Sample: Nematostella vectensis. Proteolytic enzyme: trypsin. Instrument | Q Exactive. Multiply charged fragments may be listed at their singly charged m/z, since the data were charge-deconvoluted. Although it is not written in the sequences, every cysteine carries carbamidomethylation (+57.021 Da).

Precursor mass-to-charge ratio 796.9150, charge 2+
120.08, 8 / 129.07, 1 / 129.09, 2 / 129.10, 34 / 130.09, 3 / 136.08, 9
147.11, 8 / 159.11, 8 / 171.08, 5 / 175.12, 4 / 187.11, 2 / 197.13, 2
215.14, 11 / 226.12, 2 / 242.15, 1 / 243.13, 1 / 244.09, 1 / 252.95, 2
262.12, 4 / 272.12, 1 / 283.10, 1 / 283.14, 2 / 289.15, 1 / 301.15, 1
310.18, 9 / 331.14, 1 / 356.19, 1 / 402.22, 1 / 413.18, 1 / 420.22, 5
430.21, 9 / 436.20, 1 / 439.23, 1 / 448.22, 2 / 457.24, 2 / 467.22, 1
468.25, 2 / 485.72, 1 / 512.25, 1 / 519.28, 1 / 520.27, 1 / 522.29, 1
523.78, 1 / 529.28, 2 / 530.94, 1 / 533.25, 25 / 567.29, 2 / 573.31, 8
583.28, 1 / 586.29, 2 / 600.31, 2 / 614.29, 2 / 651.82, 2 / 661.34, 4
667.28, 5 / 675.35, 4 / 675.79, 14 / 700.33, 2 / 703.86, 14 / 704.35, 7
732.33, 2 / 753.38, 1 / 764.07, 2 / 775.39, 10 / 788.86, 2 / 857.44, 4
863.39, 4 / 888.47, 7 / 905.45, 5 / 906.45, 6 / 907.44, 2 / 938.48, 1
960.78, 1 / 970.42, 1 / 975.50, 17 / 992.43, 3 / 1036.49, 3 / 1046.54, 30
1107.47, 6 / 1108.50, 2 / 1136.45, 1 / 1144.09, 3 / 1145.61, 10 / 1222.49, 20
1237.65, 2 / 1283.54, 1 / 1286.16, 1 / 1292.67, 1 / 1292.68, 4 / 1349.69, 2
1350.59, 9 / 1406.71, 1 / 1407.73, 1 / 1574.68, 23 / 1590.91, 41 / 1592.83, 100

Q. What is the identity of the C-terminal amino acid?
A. That is arginine (R).

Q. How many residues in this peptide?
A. 15 amino acid residues.

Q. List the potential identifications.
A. SVGGFVASLNKPCTR
Confidence: 99%

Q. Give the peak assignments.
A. {"F immonium": 120.08, "a2": 159.11, "y1": 175.12, "b2": 187.11, "b3-18": 226.12, "internal GGF": 262.12, "b4-18": 283.14, "b4": 301.15, "a5": 420.22, "b5-18": 430.21, "y3": 436.20, "b5": 448.22, "y9^2+": 523.78, "b6-18": 529.28, "y4": 533.25, "y10^2+": 573.31, "b7-18": 600.31, "y5": 661.34, "y12^2+": 675.35, "y13^2+": 703.86, "y6": 775.39, "y7": 888.47, "y8": 975.50, "y9": 1046.54, "y10": 1145.61, "y11": 1292.68, "y12": 1349.69, "y13": 1406.71, "p": 1592.83}

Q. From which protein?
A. Piwi1 (A0A286RTH9), residues 653 to 667 (shared; other genes: 1).